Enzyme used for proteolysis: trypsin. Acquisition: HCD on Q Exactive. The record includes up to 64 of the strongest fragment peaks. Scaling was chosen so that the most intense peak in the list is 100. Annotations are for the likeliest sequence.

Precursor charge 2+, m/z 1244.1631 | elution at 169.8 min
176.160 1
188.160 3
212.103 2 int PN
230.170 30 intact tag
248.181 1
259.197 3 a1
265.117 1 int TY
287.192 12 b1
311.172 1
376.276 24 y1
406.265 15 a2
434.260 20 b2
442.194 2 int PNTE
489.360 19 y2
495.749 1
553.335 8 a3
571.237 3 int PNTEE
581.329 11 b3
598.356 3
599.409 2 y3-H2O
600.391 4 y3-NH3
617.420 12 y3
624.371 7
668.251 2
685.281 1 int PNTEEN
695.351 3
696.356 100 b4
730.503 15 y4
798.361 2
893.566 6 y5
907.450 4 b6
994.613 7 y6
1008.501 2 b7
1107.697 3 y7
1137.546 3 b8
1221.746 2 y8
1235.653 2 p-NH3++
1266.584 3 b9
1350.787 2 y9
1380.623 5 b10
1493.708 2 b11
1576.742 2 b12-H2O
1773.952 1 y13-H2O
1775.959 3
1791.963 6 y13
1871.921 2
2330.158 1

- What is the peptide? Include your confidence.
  {"(tmt)-GFFDPNTEENLTYLQLK(tmt)": "secure, 99%"}